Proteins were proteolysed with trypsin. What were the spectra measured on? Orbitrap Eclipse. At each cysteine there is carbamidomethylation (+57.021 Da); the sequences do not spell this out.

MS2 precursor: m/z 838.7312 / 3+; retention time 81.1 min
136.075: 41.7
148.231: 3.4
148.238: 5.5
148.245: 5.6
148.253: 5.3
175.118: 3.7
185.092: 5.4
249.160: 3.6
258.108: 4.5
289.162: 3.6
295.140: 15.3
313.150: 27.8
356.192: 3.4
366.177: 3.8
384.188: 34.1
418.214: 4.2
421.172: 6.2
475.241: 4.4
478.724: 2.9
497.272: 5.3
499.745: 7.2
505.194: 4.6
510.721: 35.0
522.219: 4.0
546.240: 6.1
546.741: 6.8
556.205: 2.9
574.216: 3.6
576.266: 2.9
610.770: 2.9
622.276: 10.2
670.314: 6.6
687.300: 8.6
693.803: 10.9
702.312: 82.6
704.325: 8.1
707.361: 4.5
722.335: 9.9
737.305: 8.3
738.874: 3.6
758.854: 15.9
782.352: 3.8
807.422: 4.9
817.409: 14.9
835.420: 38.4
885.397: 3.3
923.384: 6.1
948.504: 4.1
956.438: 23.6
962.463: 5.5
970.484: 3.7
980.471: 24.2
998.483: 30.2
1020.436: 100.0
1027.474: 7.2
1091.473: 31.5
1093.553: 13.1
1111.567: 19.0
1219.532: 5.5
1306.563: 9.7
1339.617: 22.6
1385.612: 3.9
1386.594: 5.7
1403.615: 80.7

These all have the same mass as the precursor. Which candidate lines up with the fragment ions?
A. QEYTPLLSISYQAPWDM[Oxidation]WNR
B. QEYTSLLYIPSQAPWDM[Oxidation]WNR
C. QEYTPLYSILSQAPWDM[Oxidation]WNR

B, namely QEYTSLLYIPSQAPWDM[Oxidation]WNR.

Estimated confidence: 99%
Peak labels: 136.075: imm. Y | 175.118: y1 | 185.092: internal PS | 258.108: b2 | 289.162: y2 | 295.140: internal PSQ-H2O | 313.150: internal PSQ | 384.188: internal PSQA | 421.172: b3 | 475.241: y3 | 478.724: y7-CH4SO 2+ | 505.194: b4-NH3 | 510.721: y7 2+ | 522.219: b4 | 546.240: y8 2+ | 546.741: y8 2+ isotope | 622.276: y4 | 670.314: y11-CH4SO 2+ | 693.803: y11-NH3 2+ | 702.312: y11 2+ | 704.325: b6-H2O | 722.335: b6 | 737.305: y5 | 758.854: y12 2+ | 807.422: a7 | 817.409: b7-H2O | 835.420: b7 | 923.384: y6 | 956.438: y7-CH4SO | 970.484: a8 | 980.471: b8-H2O | 998.483: b8 | 1020.436: y7 | 1027.474: y8-CH4SO | 1091.473: y8 | 1093.553: b9-H2O | 1111.567: b9 | 1219.532: y9 | 1306.563: y10 | 1339.617: y11-CH4SO | 1385.612: y11-H2O | 1386.594: y11-NH3 | 1403.615: y11